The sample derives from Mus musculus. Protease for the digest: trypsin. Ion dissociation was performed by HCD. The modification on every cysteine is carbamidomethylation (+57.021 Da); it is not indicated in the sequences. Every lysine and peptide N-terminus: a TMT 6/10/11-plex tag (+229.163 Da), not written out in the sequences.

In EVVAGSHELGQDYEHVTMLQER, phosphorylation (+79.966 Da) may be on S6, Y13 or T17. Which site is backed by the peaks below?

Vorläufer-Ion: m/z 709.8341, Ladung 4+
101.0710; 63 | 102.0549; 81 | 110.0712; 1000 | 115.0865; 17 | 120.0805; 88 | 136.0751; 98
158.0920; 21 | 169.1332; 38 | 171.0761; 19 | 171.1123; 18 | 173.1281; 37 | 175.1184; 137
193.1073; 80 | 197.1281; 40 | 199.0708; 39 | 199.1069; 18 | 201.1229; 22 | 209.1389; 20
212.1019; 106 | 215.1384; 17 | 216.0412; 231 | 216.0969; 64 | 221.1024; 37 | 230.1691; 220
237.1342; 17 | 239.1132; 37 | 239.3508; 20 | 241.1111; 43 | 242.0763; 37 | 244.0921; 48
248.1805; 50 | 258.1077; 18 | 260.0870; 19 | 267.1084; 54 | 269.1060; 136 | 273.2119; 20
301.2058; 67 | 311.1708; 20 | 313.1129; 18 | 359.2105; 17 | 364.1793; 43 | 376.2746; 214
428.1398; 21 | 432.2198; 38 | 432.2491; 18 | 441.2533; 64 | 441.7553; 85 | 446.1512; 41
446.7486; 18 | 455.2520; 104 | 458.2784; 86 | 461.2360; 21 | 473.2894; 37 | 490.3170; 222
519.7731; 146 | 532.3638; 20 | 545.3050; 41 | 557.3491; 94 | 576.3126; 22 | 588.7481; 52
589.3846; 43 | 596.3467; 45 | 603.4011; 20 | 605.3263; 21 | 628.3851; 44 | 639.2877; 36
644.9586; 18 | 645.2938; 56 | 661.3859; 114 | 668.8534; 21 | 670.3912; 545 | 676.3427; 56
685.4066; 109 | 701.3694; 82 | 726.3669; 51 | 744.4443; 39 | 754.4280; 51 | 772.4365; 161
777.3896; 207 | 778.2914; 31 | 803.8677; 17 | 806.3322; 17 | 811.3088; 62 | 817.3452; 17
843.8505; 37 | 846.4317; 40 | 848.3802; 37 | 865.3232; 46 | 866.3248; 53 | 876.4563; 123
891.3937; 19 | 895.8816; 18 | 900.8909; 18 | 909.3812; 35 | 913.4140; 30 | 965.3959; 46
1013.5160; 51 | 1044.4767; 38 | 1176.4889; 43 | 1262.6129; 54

Y13 is the modified position, so the peptide reads EVVAGSHELGQDY[Phospho]EHVTMLQER. The assignment to Y13 agrees with y6 at 777.3896, y7 at 876.4563 and y8 at 1013.5160, while the assignment to T17 does not. The assignment to Y13 agrees with b7^2 at 455.2520, b8^2 at 519.7731 and b6 at 772.4365, while the assignment to S6 does not.

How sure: near certain
Marked peaks: 110.0712 imm(H), 216.0412 imm(Y(ph)), 230.1691 tag ion, 777.3896 y6, 772.4365 b6, 519.7731 b8^2, 175.1184 y1, 876.4563 y7, 685.4066 b5, 455.2520 b7^2, 136.0751 imm(Y), 557.3491 b3, 458.2784 b2, 102.0549 imm(E), 216.0969 internal AGS, 101.0710 imm(Q), 676.3427 y5, 754.4280 b6-H2O, 726.3669 b12^2, 1013.5160 y8, 628.3851 b4, 545.3050 y4, 744.4443 a6, 432.2198 y3, 576.3126 b9^2, 158.0920 y1-NH3, 668.8534 b11^2, 359.2105 b1, 806.3322 y12-NH3^2